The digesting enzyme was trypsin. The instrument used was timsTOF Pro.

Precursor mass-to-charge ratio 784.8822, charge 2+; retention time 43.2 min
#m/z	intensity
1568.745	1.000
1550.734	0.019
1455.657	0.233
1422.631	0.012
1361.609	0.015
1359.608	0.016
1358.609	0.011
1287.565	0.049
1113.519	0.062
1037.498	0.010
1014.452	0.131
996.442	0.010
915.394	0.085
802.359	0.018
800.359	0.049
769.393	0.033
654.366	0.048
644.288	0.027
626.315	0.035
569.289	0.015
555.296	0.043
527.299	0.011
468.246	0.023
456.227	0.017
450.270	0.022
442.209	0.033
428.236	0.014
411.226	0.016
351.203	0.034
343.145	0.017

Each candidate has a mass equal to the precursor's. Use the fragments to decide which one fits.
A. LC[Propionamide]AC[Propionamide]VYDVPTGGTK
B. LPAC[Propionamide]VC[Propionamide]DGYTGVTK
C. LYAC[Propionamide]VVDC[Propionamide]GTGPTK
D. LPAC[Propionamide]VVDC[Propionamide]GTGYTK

D
Matched b and y ion counts: 2 for A, 9 for B, 2 for C and 17 for D.

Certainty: confident, 99%
Peak assignments: 343.145 is PAC[Propionamide] internal, 411.226 is y3, 442.209 is PAC[Propionamide]V internal, 456.227 is b4, 468.246 is y4, 527.299 is a5, 555.296 is b5, 569.289 is y5, 626.315 is y6, 644.288 is y11^2, 654.366 is b6, 769.393 is b7, 800.359 is y7, 915.394 is y8, 996.442 is y9-18, 1014.452 is y9, 1113.519 is y10, 1287.565 is y11, 1358.609 is y12, 1359.608 is y12 iso1, 1422.631 is b13, 1455.657 is y13, 1568.745 is prec